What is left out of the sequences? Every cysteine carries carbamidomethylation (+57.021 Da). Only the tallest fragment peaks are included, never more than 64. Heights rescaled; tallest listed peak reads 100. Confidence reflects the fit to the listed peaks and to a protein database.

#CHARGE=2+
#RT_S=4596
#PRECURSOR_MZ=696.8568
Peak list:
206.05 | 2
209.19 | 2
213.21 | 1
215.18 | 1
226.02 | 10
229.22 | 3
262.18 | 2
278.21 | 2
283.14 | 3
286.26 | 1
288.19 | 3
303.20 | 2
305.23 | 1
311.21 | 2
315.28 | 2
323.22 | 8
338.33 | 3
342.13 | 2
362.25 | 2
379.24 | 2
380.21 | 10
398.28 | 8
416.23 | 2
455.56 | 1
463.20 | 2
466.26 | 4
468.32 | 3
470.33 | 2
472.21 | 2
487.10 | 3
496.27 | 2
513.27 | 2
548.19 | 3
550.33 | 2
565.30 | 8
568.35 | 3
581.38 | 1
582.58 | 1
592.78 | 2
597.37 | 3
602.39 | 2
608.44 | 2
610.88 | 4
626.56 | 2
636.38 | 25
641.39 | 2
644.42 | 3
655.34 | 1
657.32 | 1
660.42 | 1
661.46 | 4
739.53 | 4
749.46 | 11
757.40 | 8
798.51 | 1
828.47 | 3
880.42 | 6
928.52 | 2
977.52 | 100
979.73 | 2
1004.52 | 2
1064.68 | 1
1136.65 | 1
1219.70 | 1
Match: GDDKPMIAVQYR
Assignment confidence: confident, 99%
Other candidates: none close
Precursor mass error: +8.8 ppm
Intensity explained: 61%
Backbone bonds with an ion: 9 of 11
Measured neutral mass: 1391.699 Da
Order not shown by the fragments: G1-D2, Y11-R12
Peak identities: y(2) +YR at 338.33, y(3) +Q at 466.26, y(4) +V at 565.30, y(5) +A at 636.38, y(6) +I at 749.46, y(7) +M at 880.42, y(8) +P at 977.52, y(10)++ +DK at 610.88, b(3) +GDD at 288.19, b(5) +KP at 513.27, b(6) +M at 644.42, b(7) +I at 757.40, b(8) +A at 828.47, b(4)-H2O at 398.28

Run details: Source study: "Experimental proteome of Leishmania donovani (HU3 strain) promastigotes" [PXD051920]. Organism of origin: Leishmania donovani. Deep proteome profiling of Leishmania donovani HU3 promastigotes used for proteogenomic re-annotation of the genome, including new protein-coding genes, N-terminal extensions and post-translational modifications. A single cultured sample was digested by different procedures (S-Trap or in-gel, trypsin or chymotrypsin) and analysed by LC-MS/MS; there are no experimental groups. The sample: strain: HU3; material: promastigote cells; time: mid-logarithmic growth phase; medium: RPMI with 10% fetal bovine serum and hemin. The peptides come from proteins digested with trypsin. Instrument | LTQ Orbitrap Velos. Low-resolution MS/MS; allow 0.5 m/z on fragment masses.